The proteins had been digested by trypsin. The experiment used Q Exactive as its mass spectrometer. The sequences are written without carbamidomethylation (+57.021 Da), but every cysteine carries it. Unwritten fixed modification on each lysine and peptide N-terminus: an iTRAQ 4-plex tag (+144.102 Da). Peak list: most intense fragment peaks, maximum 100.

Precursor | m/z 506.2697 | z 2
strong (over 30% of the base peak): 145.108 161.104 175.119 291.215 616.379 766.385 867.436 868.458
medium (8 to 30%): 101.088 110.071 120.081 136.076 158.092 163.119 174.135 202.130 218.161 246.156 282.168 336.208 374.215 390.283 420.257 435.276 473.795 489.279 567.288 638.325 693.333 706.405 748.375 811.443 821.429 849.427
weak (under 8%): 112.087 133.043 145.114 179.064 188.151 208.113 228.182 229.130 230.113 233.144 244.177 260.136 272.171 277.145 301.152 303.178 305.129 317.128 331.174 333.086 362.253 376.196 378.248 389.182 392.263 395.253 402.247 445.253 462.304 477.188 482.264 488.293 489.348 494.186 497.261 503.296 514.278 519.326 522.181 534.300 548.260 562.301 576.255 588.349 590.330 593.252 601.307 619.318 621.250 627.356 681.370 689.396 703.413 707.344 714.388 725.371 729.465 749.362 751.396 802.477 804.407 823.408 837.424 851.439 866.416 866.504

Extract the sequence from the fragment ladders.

The precursor ion (m/z 506.2697, charge 2+) has a neutral mass of 1010.525 Da.

y fragments, read from the C-terminus, starting with one water and one proton (19.018):
y1 175.119: +156.101 = R
y(n) 567.288: +392.169 = an open gap
y(n) 638.325: +71.037 = A
MH+ - last y ion: 373.21 = a gap, perhaps Q + T, after taking off the terminal +144.10

Starting from a proton (1.007), the b series reads from the N-terminus:
b1 246.156: +245.149 = T with the terminal +144.10
b2 374.215: +128.059 = Q
b3 445.253: +71.038 = A
b5 619.318: +174.065 = maybe S + S
b6 766.385: +147.067 = F
b7 837.424: +71.039 = A
Whole peptide (MH+, less water) minus the last b ion: 156.10 = R

Partial sequence: TQA(174.065 Da)FAR.

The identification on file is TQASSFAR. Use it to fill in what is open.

Gap 174.065 -> SS (174.064)
The whole peptide comes to 1010.527 Da, against 1010.525 measured.

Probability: 0.99
Assigned peaks: 175.12 is y1, 567.29 is y5, 638.33 is y6, 246.16 is b1, 374.22 is b2, 445.25 is b3, 619.32 is b5, 766.39 is b6, 837.42 is b7, 158.09 is y1-NH3, 229.13 is y2-NH3, 376.20 is y3-NH3, 514.28 is b4-H2O, 601.31 is b5-H2O, 748.38 is b6-H2O, 749.36 is b6-NH3, 218.16 is a1, 497.26 is prec-H2O²⁺, 112.09 is immonium R-NH3, 120.08 is immonium F, 145.11 is tag ion